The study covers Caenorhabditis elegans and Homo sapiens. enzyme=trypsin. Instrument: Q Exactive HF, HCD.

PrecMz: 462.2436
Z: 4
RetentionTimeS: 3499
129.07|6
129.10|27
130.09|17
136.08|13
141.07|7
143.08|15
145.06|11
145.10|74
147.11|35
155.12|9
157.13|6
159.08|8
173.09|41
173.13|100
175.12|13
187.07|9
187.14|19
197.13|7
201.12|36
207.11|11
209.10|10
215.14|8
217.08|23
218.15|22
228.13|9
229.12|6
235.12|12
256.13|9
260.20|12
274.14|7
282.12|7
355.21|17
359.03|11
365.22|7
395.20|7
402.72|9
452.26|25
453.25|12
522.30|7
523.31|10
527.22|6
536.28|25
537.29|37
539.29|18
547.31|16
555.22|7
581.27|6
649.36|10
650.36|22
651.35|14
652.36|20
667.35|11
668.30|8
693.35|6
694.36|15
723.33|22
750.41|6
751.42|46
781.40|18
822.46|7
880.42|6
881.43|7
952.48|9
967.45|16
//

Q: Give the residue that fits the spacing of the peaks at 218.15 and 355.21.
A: The separation is 137.06, consistent with histidine (H) at residue mass 137.06.

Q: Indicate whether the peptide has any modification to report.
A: No, none to report.

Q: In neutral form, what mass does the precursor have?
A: With 1.00728 as the proton mass, (m/z − 1.00728) × 4 = 1844.945 Da.

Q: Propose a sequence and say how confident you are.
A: ISGESGHLIADVQSPHAK
How sure: near certain, 99%

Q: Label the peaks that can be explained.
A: 129.10 (y1-H2O) | 130.09 (y1-NH3) | 147.11 (y1) | 173.13 (a2) | 201.12 (b2) | 218.15 (y2) | 282.12 (int(SGH)) | 355.21 (y3) | 395.20 (int(SGHL)) | 452.26 (y4) | 539.29 (y5) | 667.35 (y6) | 668.30 (b7) | 952.48 (y9)